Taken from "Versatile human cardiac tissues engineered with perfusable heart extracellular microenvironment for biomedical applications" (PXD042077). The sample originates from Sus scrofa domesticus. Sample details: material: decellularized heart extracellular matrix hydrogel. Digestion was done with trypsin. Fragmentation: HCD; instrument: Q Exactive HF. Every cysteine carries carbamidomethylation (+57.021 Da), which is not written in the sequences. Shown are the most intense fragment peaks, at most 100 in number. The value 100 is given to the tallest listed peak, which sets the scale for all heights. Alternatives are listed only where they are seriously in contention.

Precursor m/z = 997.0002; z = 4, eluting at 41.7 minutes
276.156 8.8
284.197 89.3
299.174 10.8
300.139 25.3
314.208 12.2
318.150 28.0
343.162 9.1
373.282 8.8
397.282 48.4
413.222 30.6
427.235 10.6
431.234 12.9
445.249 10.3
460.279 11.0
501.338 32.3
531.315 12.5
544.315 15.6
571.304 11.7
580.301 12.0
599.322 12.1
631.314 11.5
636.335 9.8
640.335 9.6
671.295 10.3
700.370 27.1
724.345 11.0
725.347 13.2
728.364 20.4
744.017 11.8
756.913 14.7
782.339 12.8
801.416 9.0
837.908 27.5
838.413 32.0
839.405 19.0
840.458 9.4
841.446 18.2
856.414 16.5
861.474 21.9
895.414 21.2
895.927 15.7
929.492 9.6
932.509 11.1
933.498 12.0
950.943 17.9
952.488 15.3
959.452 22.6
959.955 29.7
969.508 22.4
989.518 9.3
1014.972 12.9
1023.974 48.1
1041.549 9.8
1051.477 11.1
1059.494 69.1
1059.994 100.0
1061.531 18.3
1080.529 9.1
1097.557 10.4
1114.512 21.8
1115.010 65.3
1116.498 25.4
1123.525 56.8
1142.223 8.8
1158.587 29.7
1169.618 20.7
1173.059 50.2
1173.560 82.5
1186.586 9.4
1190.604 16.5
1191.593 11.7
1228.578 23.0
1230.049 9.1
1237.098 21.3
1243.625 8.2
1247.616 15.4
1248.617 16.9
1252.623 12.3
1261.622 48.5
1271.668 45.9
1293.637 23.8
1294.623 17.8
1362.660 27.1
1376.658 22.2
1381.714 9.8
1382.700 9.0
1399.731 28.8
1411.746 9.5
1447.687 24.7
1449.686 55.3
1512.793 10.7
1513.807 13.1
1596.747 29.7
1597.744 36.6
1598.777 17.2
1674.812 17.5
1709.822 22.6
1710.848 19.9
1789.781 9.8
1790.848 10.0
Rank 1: MVSLLQEKNDLQLQVQAEQDNLADAEERCDQLIK
Match confidence: 99%
Modifications: only the fixed ones; Chemical formula: C166H278N48O61S2; Calculated monoisotopic mass: 3983.9568 Da; Error: +3.7 ppm; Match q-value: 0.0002; Precursor neutral mass: 3983.972 Da; Residues the ladder does not order: M1-S3, Q6-E7, K8-D10, N21-L22, R28-D30, L32-K34
Fragment annotation:
373.28 → y3
501.34 → y4
932.51 → y7
1061.53 → y8
1190.60 → y9
1261.62 → y10
631.31 → y10^2
1376.66 → y11
1447.69 → y12
724.35 → y12^2
1674.81 → y14
837.91 → y14^2
895.41 → y15^2
959.45 → y16^2
1023.97 → y17^2
1059.49 → y18^2
1123.53 → y19^2
1173.06 → y20^2
1237.10 → y21^2
1293.64 → y22^2
318.15 → b3
431.23 → b4
544.32 → b5
801.42 → b7
1158.59 → b10
1271.67 → b11
636.34 → b11^2
1399.73 → b12
700.37 → b12^2
1512.79 → b13
756.91 → b13^2
1362.66 → b24^2
1173.56 → y9-17
1243.63 → y10-18
950.94 → y16-17^2
1014.97 → y17-18^2
1114.51 → y19-18^2
1115.01 → y19-17^2
1228.58 → y21-17^2
300.14 → b3-18
413.22 → b4-18
1381.71 → b12-18
1382.70 → b12-17
861.47 → b15-18^2
299.17 → int(VQA)
314.21 → int(SLL)
343.16 → int(NDL)
838.41 → y14^2+i
959.96 → y16^2+i
1059.99 → y18^2+i
1513.81 → b13+i